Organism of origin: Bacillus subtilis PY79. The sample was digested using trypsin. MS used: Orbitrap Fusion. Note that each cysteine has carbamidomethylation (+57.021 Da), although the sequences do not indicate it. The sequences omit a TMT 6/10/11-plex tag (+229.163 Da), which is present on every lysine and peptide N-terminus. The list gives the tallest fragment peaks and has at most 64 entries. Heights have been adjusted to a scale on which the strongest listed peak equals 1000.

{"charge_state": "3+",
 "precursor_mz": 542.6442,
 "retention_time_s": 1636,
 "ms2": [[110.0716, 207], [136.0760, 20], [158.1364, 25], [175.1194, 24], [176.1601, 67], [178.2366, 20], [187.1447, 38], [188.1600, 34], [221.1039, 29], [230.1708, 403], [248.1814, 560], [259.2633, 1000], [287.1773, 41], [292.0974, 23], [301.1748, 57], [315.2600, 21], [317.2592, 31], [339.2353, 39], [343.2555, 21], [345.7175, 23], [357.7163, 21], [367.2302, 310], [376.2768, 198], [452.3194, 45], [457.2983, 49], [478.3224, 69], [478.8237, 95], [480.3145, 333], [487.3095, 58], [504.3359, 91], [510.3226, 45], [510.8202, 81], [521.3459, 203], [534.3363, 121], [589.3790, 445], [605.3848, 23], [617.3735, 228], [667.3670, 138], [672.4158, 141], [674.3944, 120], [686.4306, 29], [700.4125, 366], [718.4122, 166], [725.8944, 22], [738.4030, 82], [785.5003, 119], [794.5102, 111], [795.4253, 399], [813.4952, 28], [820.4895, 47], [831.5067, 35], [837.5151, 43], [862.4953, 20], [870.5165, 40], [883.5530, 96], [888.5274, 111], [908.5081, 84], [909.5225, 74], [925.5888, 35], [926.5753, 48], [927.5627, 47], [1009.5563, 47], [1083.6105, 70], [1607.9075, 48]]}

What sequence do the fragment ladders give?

The precursor has m/z 542.6442 and charge 3+, which gives a neutral mass of 1624.911 Da.

y ions read from the C-terminal end; the starting point is water plus a proton (19.018):
y1 376.2768: +357.2590 = K(+229.16)
y2 504.3359: +128.0591 = Q
y3 667.3670: +163.0311 = M(+31.99)
y4 738.4030: +71.0360 = A
y5 795.4253: +57.0223 = G
y6 908.5081: +113.0828 = L/I
y7 1009.5563: +101.0482 = T
The last y ion falls 616.36 short of MH+, which corresponds to unidentified residues

For the b series, read from the N-terminus and start from a proton (1.007):
b1 367.2302: +366.2229 = H with the terminal +229.16
b2 480.3145: +113.0843 = L/I
b3 617.3735: +137.0590 = H
b5 831.5067: +214.1332 = a gap that fits L/I + T (order open)
b6 888.5274: +57.0207 = G

The peptide matched here is HLHTLGAM[+31.9898]QK; its mass is calculated as 1624.912 Da. The ladders do not distinguish L from I.

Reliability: fairly confident
Ions assigned: immonium H (110.0716), tag ion (230.1708), M[+31.9898]Q internal (292.0974), a1 (339.2353), b1 (367.2302), y1 (376.2768), a2 (452.3194), b2 (480.3145), y2-NH3 (487.3095), y2 (504.3359), a3 (589.3790), b3 (617.3735), y3 (667.3670), b4-H2O (700.4125), y4 (738.4030), y5 (795.4253), b5-H2O (813.4952), b5 (831.5067), b6-H2O (870.5165), b6 (888.5274), y6 (908.5081), y7 (1009.5563)